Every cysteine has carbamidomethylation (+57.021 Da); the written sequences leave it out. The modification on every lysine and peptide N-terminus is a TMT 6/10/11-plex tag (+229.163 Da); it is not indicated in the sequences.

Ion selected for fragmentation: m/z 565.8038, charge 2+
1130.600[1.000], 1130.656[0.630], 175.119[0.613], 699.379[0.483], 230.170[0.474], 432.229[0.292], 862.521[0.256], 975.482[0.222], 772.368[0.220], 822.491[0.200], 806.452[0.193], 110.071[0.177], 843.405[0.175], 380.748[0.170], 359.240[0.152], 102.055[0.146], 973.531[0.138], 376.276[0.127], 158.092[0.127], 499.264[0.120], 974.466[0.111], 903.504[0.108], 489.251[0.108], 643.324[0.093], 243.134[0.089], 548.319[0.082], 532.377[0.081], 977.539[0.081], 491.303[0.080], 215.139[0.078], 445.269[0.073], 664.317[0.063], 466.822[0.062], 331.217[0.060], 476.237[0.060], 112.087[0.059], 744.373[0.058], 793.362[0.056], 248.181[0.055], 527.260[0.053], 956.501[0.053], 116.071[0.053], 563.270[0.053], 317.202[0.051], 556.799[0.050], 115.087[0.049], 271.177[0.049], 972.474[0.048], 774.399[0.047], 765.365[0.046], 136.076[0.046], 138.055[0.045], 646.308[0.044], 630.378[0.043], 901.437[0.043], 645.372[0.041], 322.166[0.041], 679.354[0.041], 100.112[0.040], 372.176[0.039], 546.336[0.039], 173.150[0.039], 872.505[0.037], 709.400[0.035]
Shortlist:
  SDGPGEALR (confidence 99%)
Chemical formula: C44[13C]4H80N13[15N]O17; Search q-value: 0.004; Taxon: Homo sapiens
Ion assignments: 102.055 (immonium E), 112.087 (immonium R-NH3), 158.092 (y1-NH3), 175.119 (y1), 230.170 (tag ion), 271.177 (y2-NH3), 317.202 (b1), 359.240 (y3), 432.229 (b2), 489.251 (b3), 556.799 (prec-H2O++), 643.324 (b5), 699.379 (y7), 744.373 (a6), 772.368 (b6), 843.405 (b7), 1130.600 (prec)

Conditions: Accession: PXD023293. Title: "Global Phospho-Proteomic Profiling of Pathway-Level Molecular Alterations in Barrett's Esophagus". The specimen is from Homo sapiens. The sample: material: esophageal biopsy; multiplexed: Barrett's esophagus, paired adjacent normal and non-Barrett's control biopsies. Digestion: trypsin. The peptides were measured on Q Exactive HF-X. Fragment m/z values are singly charged equivalents where a charge could be assigned, and as recorded otherwise.